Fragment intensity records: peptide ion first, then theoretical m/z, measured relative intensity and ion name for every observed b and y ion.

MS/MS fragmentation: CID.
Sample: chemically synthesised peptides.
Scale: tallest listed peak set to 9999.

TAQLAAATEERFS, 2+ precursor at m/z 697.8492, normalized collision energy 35
1. 1142.5801; 3798 [b11]
2. 1094.5476; 900 [y10]
3. 986.4789; 1100 [b10]
4. 981.4636; 1999 [y9]
5. 910.4265; 3601 [y8]
6. 857.4363; 1000 [b9]
7. 839.3893; 4699 [y7]
8. 768.3522; 3401 [y6]
9. 728.3937; 1100 [b8]
10. 667.3046; 2500 [y5]
11. 647.3253; 200 [y12 2+]
12. 645.3279; 7099 [b12 2+]
13. 627.3461; 2099 [b7]
14. 611.8068; 1500 [y11 2+]
15. 571.7936; 9999 [b11 2+]
16. 556.3090; 1800 [b6]
17. 547.7775; 200 [y10 2+]
18. 538.2620; 3200 [y4]
19. 485.2718; 1700 [b5]
20. 414.2347; 700 [b4]
21. 409.2194; 1300 [y3]
22. 301.1506; 500 [b3]
23. 253.1183; 1000 [y2]

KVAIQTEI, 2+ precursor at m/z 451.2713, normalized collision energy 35
1. 770.4407; 9999 [b7]
2. 674.3719; 500 [y6]
3. 641.3981; 1700 [b6]
4. 603.3348; 1400 [y5]
5. 540.3504; 4099 [b5]
6. 490.2508; 4099 [y4]
7. 412.2918; 5000 [b4]
8. 385.7240; 3100 [b7 2+]
9. 362.1922; 3200 [y3]
10. 321.2027; 200 [b6 2+]
11. 299.2078; 1200 [b3]
12. 261.1445; 500 [y2]
13. 228.1707; 400 [b2]
14. 132.1019; 800 [y1]

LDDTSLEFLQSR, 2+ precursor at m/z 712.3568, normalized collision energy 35
1. 1310.6223; 300 [y11]
2. 1249.5947; 400 [b11]
3. 1195.5953; 1200 [y10]
4. 1162.5626; 2099 [b10]
5. 1080.5684; 1200 [y9]
6. 1034.5040; 2800 [b9]
7. 979.5208; 4199 [y8]
8. 921.4200; 2199 [b8]
9. 892.4887; 4899 [y7]
10. 779.4046; 9999 [y6]
11. 774.3516; 3000 [b7]
12. 655.8148; 200 [y11 2+]
13. 650.3621; 8300 [y5]
14. 645.3090; 2500 [b6]
15. 598.3013; 400 [y10 2+]
16. 540.7878; 200 [y9 2+]
17. 532.2249; 1400 [b5]
18. 503.2936; 5000 [y4]
19. 445.1929; 1200 [b4]
20. 390.2096; 5000 [y3]
21. 344.1452; 800 [b3]
22. 262.1510; 1899 [y2]
23. 229.1183; 300 [b2]

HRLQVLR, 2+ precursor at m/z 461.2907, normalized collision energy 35
1. 747.4624; 9999 [b6]
2. 634.3784; 2942 [b5]
3. 628.4141; 8822 [y5]
4. 535.3099; 1471 [b4]
5. 515.3300; 1471 [y4]
6. 407.2514; 1471 [b3]
7. 392.7612; 2646 [y6 2+]
8. 387.2714; 1177 [y3]
9. 374.2348; 2646 [b6 2+]
10. 317.6928; 1471 [b5 2+]
11. 314.7107; 294 [y5 2+]
12. 294.1673; 2646 [b2]
13. 288.2030; 882 [y2]
14. 268.1586; 882 [b4 2+]
15. 258.1686; 588 [y4 2+]
16. 175.1190; 7060 [y1]

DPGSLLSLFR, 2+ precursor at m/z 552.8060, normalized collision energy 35
1. 930.4931; 700 [b9]
2. 892.5251; 1999 [y8]
3. 835.5036; 1600 [y7]
4. 783.4247; 1100 [b8]
5. 748.4716; 4899 [y6]
6. 670.3406; 1600 [b7]
7. 635.3875; 9999 [y5]
8. 583.3086; 5000 [b6]
9. 522.3035; 7997 [y4]
10. 495.2926; 2199 [y9 2+]
11. 470.2245; 2800 [b5]
12. 446.7662; 800 [y8 2+]
13. 435.2714; 1999 [y3]
14. 418.2554; 1700 [y7 2+]
15. 374.7394; 100 [y6 2+]
16. 357.1405; 1899 [b4]
17. 322.1874; 1999 [y2]
18. 318.1974; 1000 [y5 2+]
19. 270.1085; 600 [b3]
20. 213.0870; 700 [b2]
21. 175.1190; 400 [y1]

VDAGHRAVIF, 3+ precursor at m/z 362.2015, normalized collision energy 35
1. 806.4268; 200 [b8]
2. 493.2643; 6401 [y9 2+]
3. 480.2201; 300 [b5]
4. 460.2591; 9999 [b9 2+]
5. 435.7509; 2300 [y8 2+]
6. 403.7170; 2500 [b8 2+]
7. 400.2323; 200 [y7 2+]
8. 354.1828; 1200 [b7 2+]
9. 343.1612; 500 [b4]
10. 318.6642; 300 [b6 2+]
11. 279.1703; 700 [y2]
12. 240.6137; 100 [b5 2+]
13. 215.1026; 1400 [b2]
14. 166.0863; 2800 [y1]

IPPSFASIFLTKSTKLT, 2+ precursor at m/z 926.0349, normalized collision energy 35
1. 1640.9258; 2099 [y15]
2. 1543.8730; 100 [y14]
3. 1490.8253; 300 [b14]
4. 1456.8409; 200 [y13]
5. 1389.7777; 200 [b13]
6. 1309.7726; 600 [y12]
7. 1302.7456; 500 [b12]
8. 1238.7355; 600 [y11]
9. 1174.6506; 200 [b11]
10. 1151.7035; 300 [y10]
11. 1073.6030; 600 [b10]
12. 1038.6194; 1300 [y9]
13. 960.5189; 600 [b9]
14. 891.5510; 500 [y8]
15. 869.4929; 9999 [y16 2+]
16. 866.5058; 7402 [b16 2+]
17. 820.9666; 1600 [y15 2+]
18. 813.4505; 1000 [b8]
19. 809.9638; 6000 [b15 2+]
20. 778.4669; 700 [y7]
21. 772.4401; 300 [y14 2+]
22. 745.9163; 100 [b14 2+]
23. 700.3665; 400 [b7]
24. 677.4192; 500 [y6]
25. 613.3344; 400 [b6]
26. 549.3243; 300 [y5]
27. 542.2973; 300 [b5]
28. 361.2445; 100 [y3]

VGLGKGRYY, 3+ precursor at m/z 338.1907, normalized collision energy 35
1. 457.2481; 9999 [y8 2+]
2. 428.7374; 2900 [y7 2+]
3. 372.1954; 400 [y6 2+]
4. 157.0972; 300 [b2]

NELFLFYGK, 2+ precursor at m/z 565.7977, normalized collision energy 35
1. 927.4611; 500 [b7]
2. 887.5026; 9999 [y7]
3. 774.4185; 9799 [y6]
4. 764.3978; 700 [b6]
5. 627.3501; 4399 [y5]
6. 617.3293; 1200 [b5]
7. 514.2660; 3401 [y4]
8. 508.7762; 200 [y8 2+]
9. 504.2453; 1899 [b4]
10. 367.1976; 1600 [y3]
11. 357.1768; 5400 [b3]
12. 244.0928; 3899 [b2]
13. 204.1343; 400 [y2]